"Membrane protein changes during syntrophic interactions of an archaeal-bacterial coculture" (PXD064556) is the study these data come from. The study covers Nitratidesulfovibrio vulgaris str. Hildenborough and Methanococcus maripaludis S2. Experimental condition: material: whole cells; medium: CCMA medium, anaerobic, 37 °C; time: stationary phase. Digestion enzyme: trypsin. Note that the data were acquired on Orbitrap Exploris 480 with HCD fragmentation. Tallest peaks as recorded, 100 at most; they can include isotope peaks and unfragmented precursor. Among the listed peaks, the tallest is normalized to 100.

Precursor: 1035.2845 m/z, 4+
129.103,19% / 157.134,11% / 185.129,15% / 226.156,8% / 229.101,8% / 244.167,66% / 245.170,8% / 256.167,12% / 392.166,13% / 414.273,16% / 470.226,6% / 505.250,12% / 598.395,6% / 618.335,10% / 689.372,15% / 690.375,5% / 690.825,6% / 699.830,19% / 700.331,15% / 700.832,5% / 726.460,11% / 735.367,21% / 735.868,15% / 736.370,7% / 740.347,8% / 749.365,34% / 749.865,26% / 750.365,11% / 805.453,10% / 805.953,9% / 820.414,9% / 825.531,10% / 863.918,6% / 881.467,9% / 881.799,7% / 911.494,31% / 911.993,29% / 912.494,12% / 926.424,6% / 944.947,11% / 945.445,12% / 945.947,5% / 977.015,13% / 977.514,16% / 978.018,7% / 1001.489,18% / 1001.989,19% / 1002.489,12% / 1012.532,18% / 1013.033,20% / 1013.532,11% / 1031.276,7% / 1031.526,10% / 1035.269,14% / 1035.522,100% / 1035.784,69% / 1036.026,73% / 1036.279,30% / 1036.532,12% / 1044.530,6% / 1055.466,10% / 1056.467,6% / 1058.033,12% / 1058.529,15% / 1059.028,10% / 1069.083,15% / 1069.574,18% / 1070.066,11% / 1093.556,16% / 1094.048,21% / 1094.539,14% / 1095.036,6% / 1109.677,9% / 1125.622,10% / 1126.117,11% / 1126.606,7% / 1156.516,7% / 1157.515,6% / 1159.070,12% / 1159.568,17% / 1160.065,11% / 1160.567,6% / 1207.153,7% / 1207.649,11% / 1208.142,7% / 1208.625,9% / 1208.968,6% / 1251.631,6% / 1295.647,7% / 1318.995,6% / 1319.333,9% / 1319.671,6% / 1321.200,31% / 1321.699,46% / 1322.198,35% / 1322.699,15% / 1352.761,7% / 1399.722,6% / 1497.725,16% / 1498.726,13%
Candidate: LAAMESHWETGKGVPMYLLAMPDEKNEGNLVQAIGIPK, probability 99%
PTMs: none | Calculated monoisotopic mass: 4137.0737 Da | Precursor mass error: +8.5 ppm | Share of listed intensity explained: 65% | Protein: Cytochrome d ubiquinol oxidase, subunit I (cydA, Q726A2) | Species: Nitratidesulfovibrio vulgaris | Neutral mass: 4137.109 Da | Residues whose order the peaks leave open: L1-A2, M4-H7, G11-G13, P15-M16, P22-D23, E24-K25, N26-E27, G28-L30, A33-I34, G35-I36, P37-K38
Ion assignments: 244.167 (y2); 1321.699 (y24^2+i); 1322.198 (y24^2+2i); 749.365 (b14^2); 1321.200 (y24^2); 911.494 (y17^2); 911.993 (y17^2+i); 749.865 (b14^2+i); 1013.033 (y19^2+i); 1001.989 (b18^2+i); 699.830 (b13^2); 129.103 (y1-H2O); 1001.489 (b18^2); 1012.532 (y19^2); 1159.568 (b21^2+i); 414.273 (y4); 1497.725 (b14); 977.514 (y18^2+i); 1093.556 (b20^2); 689.372 (PMYLLA internal); 185.129 (b2); 1058.529 (b19^2+i); 1322.699 (y24^2+3i); 700.331 (b13^2+i); 1069.083 (y20^2); 392.166 (PMY internal); 977.015 (y18^2); 1498.726 (b14+i); 912.494 (y17^2+2i); 1159.070 (b21^2); 256.167 (b3); 1058.033 (b19^2); 505.250 (PMYL internal); 1002.489 (b18^2+2i); 945.445 (b17^2+i); 1013.532 (y19^2+2i); 1207.649 (y22^2+i); 1126.117 (y21^2+i); 1160.065 (b21^2+2i); 750.365 (b14^2+2i); 726.460 (y7); 157.134 (a2); 944.947 (b17^2); 1059.028 (b19^2+2i); 1055.466 (b9); 1125.622 (y21^2); 805.453 (y15^2); 825.531 (y8); 618.335 (PMYLL internal); 1109.677 (y11); 805.953 (y15^2+i); 740.347 (b7); 229.101 (PM internal); 226.156 (y2-H2O); 245.170 (y2+i); 1208.142 (y22^2+2i); 978.018 (y18^2+2i); 1156.516 (b10); 1207.153 (y22^2); 1352.761 (y13); 598.395 (y6); 1157.515 (b10+i); 1160.567 (b21^2+3i); 926.424 (b8); 690.825 (b13-H2O^2); 470.226 (PDEK internal); 1056.467 (b9+i); 690.375 (PMYLLA internal+i); 945.947 (b17^2+2i); 700.832 (b13^2+2i)